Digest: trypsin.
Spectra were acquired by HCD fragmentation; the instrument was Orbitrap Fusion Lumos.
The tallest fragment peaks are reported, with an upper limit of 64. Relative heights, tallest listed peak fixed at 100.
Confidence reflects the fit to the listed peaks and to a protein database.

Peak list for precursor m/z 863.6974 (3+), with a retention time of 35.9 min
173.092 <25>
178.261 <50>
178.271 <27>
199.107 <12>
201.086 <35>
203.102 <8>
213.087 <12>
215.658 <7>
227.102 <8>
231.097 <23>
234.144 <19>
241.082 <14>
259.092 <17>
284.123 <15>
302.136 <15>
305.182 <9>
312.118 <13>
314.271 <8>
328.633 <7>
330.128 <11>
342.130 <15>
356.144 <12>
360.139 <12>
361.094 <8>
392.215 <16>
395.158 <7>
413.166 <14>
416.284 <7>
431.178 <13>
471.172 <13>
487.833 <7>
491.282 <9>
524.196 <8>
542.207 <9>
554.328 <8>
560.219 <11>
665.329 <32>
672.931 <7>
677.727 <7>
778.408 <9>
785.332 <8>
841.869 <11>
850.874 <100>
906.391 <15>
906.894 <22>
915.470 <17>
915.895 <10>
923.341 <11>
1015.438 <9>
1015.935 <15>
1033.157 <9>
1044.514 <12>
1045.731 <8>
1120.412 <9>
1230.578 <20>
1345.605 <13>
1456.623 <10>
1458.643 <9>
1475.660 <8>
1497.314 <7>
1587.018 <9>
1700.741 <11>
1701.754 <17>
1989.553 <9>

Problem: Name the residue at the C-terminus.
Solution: Lysine, i.e. K.

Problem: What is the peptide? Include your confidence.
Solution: AETEEAEEPEEDGEEHIC[Propionamide]VSASK
Chance of being right: 90%

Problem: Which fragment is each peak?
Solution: 173.09 [a2+], 199.11 [EP-CO internal], 201.09 [b2+], 203.10 [ET-CO internal], 213.09 [ET-H2O internal], 227.10 [EP internal], 231.10 [ET internal], 234.14 [y2+], 241.08 [EE-H2O internal], 259.09 [EE internal], 284.12 [b3-H2O+], 302.14 [b3+], 305.18 [y3+], 312.12 [EEA-H2O internal], 330.13 [EEA internal], 342.13 [ETE-H2O internal], 356.14 [EEP internal], 360.14 [ETE internal], 392.22 [y4+], 413.17 [b4-H2O+], 431.18 [b4+], 471.17 [PEED internal], 491.28 [y5+], 542.21 [b5-H2O+], 560.22 [b5+], 665.33 [y6+], 778.41 [y7+], 841.87 [y15-H2O++], 850.87 [y15++], 906.39 [y16-H2O++], 906.89 [y16-H2O++ M+1], 915.47 [y8+], 1015.44 [y18++], 1015.94 [y18++ M+1], 1044.51 [y9+], 1230.58 [y11+], 1345.61 [y12+], 1456.62 [y13-H2O+], 1700.74 [y15+], 1701.75 [y15+ M+1]